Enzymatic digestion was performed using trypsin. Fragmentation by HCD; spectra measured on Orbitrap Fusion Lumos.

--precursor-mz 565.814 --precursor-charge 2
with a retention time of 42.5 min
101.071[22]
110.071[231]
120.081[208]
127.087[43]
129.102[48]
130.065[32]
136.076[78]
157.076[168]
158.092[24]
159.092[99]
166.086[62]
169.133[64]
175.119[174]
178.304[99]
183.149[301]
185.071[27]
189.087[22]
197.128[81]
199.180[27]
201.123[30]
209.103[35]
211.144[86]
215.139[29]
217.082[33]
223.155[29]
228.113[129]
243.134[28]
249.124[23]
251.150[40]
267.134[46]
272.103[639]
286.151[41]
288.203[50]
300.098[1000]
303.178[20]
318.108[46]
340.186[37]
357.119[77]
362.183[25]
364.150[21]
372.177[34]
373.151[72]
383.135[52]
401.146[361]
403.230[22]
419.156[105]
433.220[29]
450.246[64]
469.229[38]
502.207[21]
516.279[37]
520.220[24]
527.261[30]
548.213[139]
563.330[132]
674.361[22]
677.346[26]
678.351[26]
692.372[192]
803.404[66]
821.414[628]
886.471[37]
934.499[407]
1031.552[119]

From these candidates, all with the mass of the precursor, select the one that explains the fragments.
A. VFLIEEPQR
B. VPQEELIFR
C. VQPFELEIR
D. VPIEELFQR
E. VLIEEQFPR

Selected: D, VPIEELFQR. b and y ions that find a matching peak: 4 for A, 5 for B, 4 for C, 10 for D and 3 for E.

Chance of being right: 0.99
Marked peaks:
ion	m/z
y1	175.12
y2	303.18
y3	450.25
y4	563.33
y5	692.37
y6	821.41
y7	934.50
y8	1031.55
y8++	516.28
b2	197.13
y1-NH3	158.09
y2-NH3	286.15
y3-NH3	433.22
y5-H2O	674.36
y6-H2O	803.40
a2	169.13
internal PIE	340.19
internal IEE	372.18
internal PIEE	469.23
imm(Q)	101.07
imm(F)	120.08